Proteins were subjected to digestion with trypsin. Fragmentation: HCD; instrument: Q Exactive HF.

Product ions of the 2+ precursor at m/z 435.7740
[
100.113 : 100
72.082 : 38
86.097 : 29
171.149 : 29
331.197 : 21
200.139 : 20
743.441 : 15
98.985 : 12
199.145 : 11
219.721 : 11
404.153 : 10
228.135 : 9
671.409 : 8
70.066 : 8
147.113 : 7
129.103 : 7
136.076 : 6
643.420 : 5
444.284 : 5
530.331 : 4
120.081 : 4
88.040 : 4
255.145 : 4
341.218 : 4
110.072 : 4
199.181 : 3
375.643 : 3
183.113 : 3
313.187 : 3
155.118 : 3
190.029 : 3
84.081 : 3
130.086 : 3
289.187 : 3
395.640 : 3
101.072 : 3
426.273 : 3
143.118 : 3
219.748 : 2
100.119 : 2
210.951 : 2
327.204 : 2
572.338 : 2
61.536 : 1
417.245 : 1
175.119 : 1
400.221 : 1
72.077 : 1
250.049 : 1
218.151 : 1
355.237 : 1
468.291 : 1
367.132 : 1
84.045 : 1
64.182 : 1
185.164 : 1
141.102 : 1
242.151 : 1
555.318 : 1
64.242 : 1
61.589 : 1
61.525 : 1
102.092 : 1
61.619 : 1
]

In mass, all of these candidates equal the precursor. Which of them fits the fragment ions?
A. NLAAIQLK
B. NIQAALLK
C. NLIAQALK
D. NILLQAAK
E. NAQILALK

Choice D, NILLQAAK. b and y ions matched: 3 for A, 3 for B, 5 for C, 8 for D and 1 for E.

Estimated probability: 0.99
Explained peaks: L/I immonium (86.10) | a2 (200.14) | b2 (228.14) | y1 (147.11) | y1-H2O (129.10) | y6 (643.42) | y5 (530.33) | b3 (341.22) | K-NH3 immonium (84.08) | y1-NH3 (130.09) | y3 (289.19) | Q immonium (101.07) | y4 (417.25) | y4-NH3 (400.22) | y2 (218.15) | Q-NH3 immonium (84.05)